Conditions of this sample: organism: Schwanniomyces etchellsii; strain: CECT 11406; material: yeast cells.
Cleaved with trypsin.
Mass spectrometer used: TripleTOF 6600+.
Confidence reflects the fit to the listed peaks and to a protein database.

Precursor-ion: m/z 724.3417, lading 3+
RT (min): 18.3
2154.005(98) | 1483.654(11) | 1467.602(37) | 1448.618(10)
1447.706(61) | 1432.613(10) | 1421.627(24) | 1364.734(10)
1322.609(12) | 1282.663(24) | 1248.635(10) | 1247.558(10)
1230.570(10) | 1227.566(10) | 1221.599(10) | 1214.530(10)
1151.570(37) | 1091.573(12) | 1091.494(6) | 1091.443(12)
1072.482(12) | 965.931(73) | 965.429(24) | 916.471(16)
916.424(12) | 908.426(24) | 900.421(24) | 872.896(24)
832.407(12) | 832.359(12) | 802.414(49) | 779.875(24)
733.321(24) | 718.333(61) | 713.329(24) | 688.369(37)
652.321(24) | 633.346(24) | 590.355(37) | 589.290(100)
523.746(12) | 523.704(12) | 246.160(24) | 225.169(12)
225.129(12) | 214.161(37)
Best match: QINAGEHVDGSFNNVDDIAR
Reliability: very likely
Formula: C90H139N29O34
Calculated mass: 2170.0039 Da
Mass error: -0.3 ppm
Explained intensity: 40%
Cleavages seen: 10 of 19
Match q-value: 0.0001
Measured neutral mass: 2170.003 Da
Residues whose order the peaks leave open: Q1-I2, G5-E6, H7-V8, D9-F12, D16-I18, A19-R20
Explained peaks: 246.160 y2, 589.290 y5, 688.369 y6, 802.414 y7, 916.471 y8, 1322.609 y12, 779.875 y14++, 872.896 y16++, 908.426 y17++, 965.429 y18++, 1483.654 b14, 523.746 y9-NH3++, 225.129 b2-NH3, 733.321 b7-NH3, 832.407 b8-NH3, 1091.494 b11-NH3, 718.333 precursor-H2O+++